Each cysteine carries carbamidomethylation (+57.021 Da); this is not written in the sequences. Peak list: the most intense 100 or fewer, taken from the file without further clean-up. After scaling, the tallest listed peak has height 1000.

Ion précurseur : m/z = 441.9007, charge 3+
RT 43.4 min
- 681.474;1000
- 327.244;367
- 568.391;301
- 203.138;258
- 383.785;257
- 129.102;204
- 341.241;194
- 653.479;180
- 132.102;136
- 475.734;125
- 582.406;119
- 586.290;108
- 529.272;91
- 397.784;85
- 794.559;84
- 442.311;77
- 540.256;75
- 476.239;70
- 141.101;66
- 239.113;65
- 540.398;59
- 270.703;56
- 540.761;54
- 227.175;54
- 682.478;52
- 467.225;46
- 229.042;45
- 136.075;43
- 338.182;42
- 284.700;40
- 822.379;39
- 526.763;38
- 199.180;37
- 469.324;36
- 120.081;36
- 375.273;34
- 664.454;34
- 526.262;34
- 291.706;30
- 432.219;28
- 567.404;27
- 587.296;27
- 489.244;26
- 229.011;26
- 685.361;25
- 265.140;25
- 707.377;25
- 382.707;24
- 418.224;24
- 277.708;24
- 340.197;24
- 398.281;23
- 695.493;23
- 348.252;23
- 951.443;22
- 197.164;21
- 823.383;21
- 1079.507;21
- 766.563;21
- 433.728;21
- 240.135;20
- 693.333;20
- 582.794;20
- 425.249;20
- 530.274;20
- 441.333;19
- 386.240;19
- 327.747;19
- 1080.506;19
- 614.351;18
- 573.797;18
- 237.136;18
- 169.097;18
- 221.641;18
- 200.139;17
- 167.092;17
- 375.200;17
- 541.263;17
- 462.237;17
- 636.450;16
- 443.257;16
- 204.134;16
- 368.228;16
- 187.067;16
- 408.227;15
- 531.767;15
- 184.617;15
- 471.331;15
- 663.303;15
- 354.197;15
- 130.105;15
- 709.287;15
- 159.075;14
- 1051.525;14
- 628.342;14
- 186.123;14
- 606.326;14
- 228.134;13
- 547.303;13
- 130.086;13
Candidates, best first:
1. KELQAHGADELL	probable, 90%
PTMs: none
Calculated monoisotopic mass: 1322.6830 Da
Precursor error: -2.1 ppm
Share of listed intensity explained: 13%
Backbone bonds with an ion: 6 of 11
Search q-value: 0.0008
Protein's organism: Homo sapiens
Observed mass: 1322.680 Da
Residues whose order the peaks leave open: K1-H6
Fragment ions: y1 = 132.102 | b9 2+ = 475.734 | b10 2+ = 540.256 | b9 2+ iso1 = 476.239 | b10 2+ iso1 = 540.761 | y2-H2O = 227.175 | b9-NH3 2+ = 467.225 | y4 = 489.244 | b6 = 707.377 | b7 2+ = 382.707 | b8 2+ = 418.224 | b10 = 1079.507 | b2-H2O = 240.135 | b10 iso1 = 1080.506 | b10 2+ iso2 = 541.263 | b6 2+ = 354.197
Probably co-isolated: KRALVILA/2 at m/z 442.31, with y2 = 203.138 | b4 = 469.324 | b5 = 568.391 | b6 = 681.474 | b7 = 794.559

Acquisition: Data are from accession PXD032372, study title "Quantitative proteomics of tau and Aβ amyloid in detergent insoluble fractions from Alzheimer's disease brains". Sampled organism(s): Homo sapiens. Conditions of this sample: material: frontal cortex; clinical group: Alzheimer's disease. Digested with Lys-N. Acquisition: HCD on Orbitrap Eclipse.